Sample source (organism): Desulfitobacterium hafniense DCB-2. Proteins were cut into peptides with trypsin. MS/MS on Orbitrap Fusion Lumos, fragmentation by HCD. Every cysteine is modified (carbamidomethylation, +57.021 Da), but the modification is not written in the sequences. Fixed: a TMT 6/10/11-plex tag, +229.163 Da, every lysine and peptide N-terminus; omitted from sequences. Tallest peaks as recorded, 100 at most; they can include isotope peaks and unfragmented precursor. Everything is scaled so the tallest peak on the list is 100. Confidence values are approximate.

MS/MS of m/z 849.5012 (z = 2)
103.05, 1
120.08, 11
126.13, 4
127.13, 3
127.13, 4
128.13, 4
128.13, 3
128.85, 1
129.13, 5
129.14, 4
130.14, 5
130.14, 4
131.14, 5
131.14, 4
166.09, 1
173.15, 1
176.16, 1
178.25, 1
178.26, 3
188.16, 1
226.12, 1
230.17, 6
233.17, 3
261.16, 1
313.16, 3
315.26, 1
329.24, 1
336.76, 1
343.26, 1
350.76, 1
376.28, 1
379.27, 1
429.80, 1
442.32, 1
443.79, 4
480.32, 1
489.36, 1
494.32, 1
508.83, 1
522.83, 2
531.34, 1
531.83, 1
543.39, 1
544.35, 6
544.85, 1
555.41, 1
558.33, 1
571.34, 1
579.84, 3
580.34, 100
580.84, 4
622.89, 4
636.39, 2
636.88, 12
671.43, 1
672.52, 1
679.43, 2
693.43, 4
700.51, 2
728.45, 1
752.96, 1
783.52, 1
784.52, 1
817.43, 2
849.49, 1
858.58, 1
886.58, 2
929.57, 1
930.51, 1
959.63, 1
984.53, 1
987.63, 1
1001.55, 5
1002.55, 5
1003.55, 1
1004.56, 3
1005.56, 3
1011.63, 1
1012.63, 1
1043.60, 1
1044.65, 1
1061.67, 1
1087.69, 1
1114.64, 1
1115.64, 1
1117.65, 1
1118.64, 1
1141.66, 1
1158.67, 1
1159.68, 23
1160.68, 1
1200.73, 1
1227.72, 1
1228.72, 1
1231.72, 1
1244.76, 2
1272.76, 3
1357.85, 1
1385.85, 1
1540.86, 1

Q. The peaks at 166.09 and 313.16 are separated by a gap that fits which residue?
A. Gap 147.07: phenylalanine (F), residue mass 147.07.

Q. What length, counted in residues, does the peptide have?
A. 11 amino acid residues.

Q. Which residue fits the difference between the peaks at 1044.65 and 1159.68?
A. With a residue mass of 115.03, aspartate (D) matches the gap of 115.03.

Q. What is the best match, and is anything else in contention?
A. {"LKGETGDILFF": 0.99}

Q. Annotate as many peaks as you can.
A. y_1 (166.09), y_2 (313.16), b_1 (343.26), b_2 (700.51), b_4 (886.58), b_5 (987.63), b_5^2 (494.32), b_6 (1044.65), b_6^2 (522.83), b_7 (1159.68), b_7^2 (580.34), b_8 (1272.76), b_8^2 (636.88), b_9 (1385.85), b_9^2 (693.43), b_7-18 (1141.66), b_7-18^2 (571.34), a_1 (315.26), a_2 (672.52), a_4 (858.58), a_5 (959.63), a_8 (1244.76), a_9 (1357.85), prec^2 (849.49), internal LF-28 (233.17), internal LF (261.16), immonium F (120.08), intact tag (230.17), reporter (126.13), reporter (127.13), reporter (127.13), reporter (128.13), reporter (128.13), reporter (129.13), reporter (129.14), reporter (130.14), reporter (130.14), reporter (131.14), reporter (131.14), b_7^2 M+1 (580.84), b_7 M+1 (1160.68)

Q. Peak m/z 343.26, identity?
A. m/z 343.26 is identified as b_1, representing the first residue (L), charge 1+.